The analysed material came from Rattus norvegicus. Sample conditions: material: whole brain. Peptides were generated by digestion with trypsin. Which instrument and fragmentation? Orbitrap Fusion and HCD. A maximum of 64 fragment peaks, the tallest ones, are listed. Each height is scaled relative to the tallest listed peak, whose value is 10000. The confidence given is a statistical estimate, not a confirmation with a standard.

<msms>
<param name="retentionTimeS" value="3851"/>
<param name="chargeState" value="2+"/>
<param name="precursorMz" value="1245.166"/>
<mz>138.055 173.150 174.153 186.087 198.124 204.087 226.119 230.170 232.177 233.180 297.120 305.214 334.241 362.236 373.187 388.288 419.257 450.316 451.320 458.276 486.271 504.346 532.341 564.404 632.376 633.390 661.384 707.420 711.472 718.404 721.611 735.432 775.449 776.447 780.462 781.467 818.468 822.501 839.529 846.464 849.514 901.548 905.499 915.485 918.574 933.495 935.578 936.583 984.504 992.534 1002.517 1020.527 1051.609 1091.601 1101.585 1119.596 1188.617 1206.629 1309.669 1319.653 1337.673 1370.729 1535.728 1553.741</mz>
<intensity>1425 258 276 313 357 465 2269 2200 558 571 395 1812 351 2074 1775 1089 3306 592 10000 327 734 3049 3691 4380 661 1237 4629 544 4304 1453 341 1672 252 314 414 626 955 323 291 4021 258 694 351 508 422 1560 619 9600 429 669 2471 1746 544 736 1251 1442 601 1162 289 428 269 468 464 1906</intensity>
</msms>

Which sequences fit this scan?
[+304.2071]-GGLEGQSSVSMTDPQFLK[+304.2071] (prob. 0.99)

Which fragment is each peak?
186.087 internal GQ, 198.124 internal PQ-CO, 226.119 internal PQ, 305.214 intact tag, 334.241 a1, 362.236 b1, 373.187 internal PQF, 419.257 b2, 451.320 y1, 486.271 internal PQFL, 504.346 a3, 532.341 b3, 564.404 y2, 633.390 a4, 661.384 b4, 711.472 y3, 718.404 b5, 818.468 a6, 822.501 y4-NH3, 839.529 y4, 846.464 b6, 905.499 a7, 915.485 b7-H2O, 933.495 b7, 936.583 y5, 992.534 a8, 1002.517 b8-H2O, 1020.527 b8, 1051.609 y6, 1091.601 a9, 1101.585 b9-H2O, 1119.596 b9, 1188.617 b10-H2O, 1206.629 b10, 1309.669 a11, 1319.653 b11-H2O, 1337.673 b11, 1370.729 y9, 1535.728 b13-H2O, 1553.741 b13